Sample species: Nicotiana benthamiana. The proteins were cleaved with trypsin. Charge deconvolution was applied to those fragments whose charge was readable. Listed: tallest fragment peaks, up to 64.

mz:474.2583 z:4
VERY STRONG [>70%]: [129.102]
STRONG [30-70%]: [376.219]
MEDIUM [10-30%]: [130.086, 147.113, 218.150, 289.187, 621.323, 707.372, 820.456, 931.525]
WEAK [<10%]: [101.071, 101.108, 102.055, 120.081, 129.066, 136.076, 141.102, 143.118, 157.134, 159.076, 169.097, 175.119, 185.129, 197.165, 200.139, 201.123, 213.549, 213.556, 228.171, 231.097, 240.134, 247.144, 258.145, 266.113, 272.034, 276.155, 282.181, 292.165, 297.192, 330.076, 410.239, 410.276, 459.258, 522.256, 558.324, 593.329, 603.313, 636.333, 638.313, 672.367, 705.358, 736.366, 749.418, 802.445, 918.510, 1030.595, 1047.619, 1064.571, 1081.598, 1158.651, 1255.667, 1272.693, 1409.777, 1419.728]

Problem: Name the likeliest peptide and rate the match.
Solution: KYTEVKPALQNM(+15.99)VSAAK
Estimated confidence: very high
Next best: -

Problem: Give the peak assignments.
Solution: immonium Q 101.071, a1 101.108, immonium E 102.055, y1-H2O 129.102, y1-NH3 130.086, immonium Y 136.076, y1 147.113, y2-H2O 200.139, y2-NH3 201.123, y2 218.150, int VSA-H2O 240.134, int VSA 258.145, int PAL 282.181, y3 289.187, b2 292.165, int KPA 297.192, y4 376.219, int PALQ 410.239, int KPAL 410.276, b8++ 459.258, b4 522.256, y6-CH4SO 558.324, a5 593.329, b5-H2O 603.313, b5 621.323, y7-CH4SO 672.367, y7 736.366, b6 749.418, b9 1030.595, y11-CH4SO 1081.598, b10 1158.651, b11-NH3 1255.667, b11 1272.693, b12 1419.728

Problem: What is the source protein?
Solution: 5-methyltetrahydropteroyltriglutamate--homocysteine S-methyltransferase (LOC104237549, A0A1U7XK88, Nicotiana sylvestris), residues 739 to 755; the same sequence is also encoded elsewhere (other genes: 1).

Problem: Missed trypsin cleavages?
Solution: Cleavage was missed after K1, for a total of 1.

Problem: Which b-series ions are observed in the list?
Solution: b2, b4, b5, b6, b8, b9, b10, b11 and b12.

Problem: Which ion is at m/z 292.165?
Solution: Ion b2 is the peak at m/z 292.165: the first 2 residues (KY), charge 1+.